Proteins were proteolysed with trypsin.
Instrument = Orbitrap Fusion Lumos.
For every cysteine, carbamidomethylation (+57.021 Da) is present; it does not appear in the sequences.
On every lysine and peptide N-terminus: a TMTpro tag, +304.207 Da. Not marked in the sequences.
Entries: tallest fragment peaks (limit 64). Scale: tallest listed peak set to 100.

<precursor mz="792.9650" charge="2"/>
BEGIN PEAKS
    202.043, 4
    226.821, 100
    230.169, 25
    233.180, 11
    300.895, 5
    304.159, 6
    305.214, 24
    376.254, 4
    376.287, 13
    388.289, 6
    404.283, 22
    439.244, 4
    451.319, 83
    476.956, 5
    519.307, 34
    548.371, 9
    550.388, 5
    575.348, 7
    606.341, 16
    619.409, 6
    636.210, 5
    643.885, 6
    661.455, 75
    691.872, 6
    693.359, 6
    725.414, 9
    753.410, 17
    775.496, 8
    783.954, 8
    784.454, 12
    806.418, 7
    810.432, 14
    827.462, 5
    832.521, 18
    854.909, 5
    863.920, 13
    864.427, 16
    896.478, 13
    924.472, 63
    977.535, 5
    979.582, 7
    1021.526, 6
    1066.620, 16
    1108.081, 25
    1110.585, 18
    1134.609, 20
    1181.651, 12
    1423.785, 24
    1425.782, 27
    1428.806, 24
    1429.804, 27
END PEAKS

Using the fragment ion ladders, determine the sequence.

The precursor's neutral mass is 1583.915 Da, given m/z 792.9650 and charge 2+.

Start at 19.018 (water plus a proton) and follow the y series from the C-terminus:
y1 451.319: +432.301 = K(+304.21)
y3 661.455: +210.136 = maybe L/I + P; order not shown
y4 775.496: +114.041 = N
y5 832.521: +57.025 = G
y6 979.582: +147.061 = F
y7 1066.620: +87.038 = S
y8 1181.651: +115.031 = D
Step from the final y ion to the whole peptide (MH+): 403.27 = V with the terminal +304.21

With a proton (1.007) as the starting point, the b ladder from the N-terminus reads:
b1 404.283: +403.276 = V with the terminal +304.21
b2 519.307: +115.024 = D
b3 606.341: +87.034 = S
b4 753.410: +147.069 = F
b5 810.432: +57.022 = G
b6 924.472: +114.040 = N
b7 1021.526: +97.054 = P
b8 1134.609: +113.083 = L/I
(MH+ - H2O) less the final b ion: 432.30 = K(+304.21)

The match is the peptide VDSFGNPIK. Its calculated mass is 1583.917 Da. The steps do not tell L from I, so the letters chosen there are not shown by the ladders.

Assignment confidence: very strong, 99%
Labelled peaks: y1 (451.319), y3 (661.455), y4 (775.496), y5 (832.521), y6 (979.582), y7 (1066.620), y8 (1181.651), b1 (404.283), b2 (519.307), b3 (606.341), b4 (753.410), b5 (810.432), b6 (924.472), b7 (1021.526), b8 (1134.609), a1 (376.287), a4 (725.414), a6 (896.478), parent-H2O++ (783.954), parent-NH3++ (784.454), whole tag (305.214)